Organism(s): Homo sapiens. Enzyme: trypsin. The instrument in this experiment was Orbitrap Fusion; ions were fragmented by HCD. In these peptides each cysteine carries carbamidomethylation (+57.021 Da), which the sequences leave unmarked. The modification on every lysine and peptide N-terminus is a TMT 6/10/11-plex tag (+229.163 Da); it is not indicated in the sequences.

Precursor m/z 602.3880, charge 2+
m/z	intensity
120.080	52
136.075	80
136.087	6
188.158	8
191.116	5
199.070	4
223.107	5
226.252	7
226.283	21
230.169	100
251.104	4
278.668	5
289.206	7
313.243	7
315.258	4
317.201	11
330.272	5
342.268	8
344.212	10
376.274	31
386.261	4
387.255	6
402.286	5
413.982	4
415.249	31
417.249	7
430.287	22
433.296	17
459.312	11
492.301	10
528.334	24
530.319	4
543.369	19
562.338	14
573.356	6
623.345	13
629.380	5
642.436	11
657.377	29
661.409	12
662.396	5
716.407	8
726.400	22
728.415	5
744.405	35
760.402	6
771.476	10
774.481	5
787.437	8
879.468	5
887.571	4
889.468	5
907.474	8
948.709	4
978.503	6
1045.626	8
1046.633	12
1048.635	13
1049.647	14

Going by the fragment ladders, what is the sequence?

Neutral precursor mass: 1202.761 Da, from m/z 602.3880 at charge 2+.

Series: y; read from: C-terminus; start: water plus a proton (19.018):
y1 376.274: +357.256 = K(+229.16)
y2 433.296: +57.022 = G
y3 562.338: +129.042 = E
y4 661.409: +99.071 = V
y5 774.481: +113.072 = L/I
y6 887.571: +113.090 = L/I
Gap from the last y ion to MH+: 316.20 = S with the terminal +229.16

Beginning at a proton (1.007), read the b ions from the N-terminus:
b1 317.201: +316.194 = S with the terminal +229.16
b2 430.287: +113.086 = L/I
b3 543.369: +113.082 = L/I
b4 642.436: +99.067 = V
b5 771.476: +129.040 = E
From the last b ion to the whole peptide (MH+ - H2O): 414.28 = maybe G + K(+229.16); order not shown

Calculated mass 1202.764 Da; matched peptide SLIVEGK. Caveat: nothing in these steps tells L from I.

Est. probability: 98%
Marked peaks: {"230.169": "whole tag", "289.206": "a1", "317.201": "b1", "376.274": "y1", "402.286": "a2", "430.287": "b2", "433.296": "y2", "543.369": "b3", "562.338": "y3", "642.436": "b4", "661.409": "y4", "771.476": "b5", "774.481": "y5", "887.571": "y6"}